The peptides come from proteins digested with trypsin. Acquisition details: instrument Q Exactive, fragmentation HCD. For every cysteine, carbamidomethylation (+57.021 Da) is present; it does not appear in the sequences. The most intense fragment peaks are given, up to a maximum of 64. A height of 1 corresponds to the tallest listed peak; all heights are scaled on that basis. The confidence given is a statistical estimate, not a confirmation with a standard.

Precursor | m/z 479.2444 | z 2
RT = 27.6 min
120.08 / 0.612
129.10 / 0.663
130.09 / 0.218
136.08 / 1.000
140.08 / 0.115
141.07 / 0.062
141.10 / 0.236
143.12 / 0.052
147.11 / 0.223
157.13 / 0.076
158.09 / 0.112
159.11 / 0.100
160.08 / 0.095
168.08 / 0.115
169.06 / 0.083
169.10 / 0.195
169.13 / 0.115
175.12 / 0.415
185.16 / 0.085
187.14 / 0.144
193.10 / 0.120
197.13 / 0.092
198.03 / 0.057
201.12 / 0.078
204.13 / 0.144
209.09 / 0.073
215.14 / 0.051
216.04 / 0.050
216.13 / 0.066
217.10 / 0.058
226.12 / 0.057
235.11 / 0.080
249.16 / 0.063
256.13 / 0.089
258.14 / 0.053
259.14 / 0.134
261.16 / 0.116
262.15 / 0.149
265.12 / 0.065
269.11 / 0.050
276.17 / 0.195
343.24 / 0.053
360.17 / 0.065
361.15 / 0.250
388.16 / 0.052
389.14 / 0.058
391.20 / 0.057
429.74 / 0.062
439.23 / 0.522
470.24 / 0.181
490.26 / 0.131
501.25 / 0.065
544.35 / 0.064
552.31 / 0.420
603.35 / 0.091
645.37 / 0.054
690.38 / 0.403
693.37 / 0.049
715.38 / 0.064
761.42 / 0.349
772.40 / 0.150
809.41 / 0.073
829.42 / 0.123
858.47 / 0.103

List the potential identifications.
{"QGGYLYTR": "near certain"}

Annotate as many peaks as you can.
{"175.12": "y1", "276.17": "y2", "439.23": "y3", "552.31": "y4", "715.38": "y5", "772.40": "y6", "829.42": "y7", "259.14": "y2-NH3", "168.08": "b2-H2O", "169.06": "b2-NH3", "388.16": "b4-H2O", "389.14": "b4-NH3", "501.25": "b5-H2O", "158.09": "a2", "470.24": "p-H2O++", "391.20": "GGYL internal", "136.08": "Imm-Y"}

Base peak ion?
You are looking at Imm-Y at m/z 136.08, which corresponds to the immonium ion of tyrosine.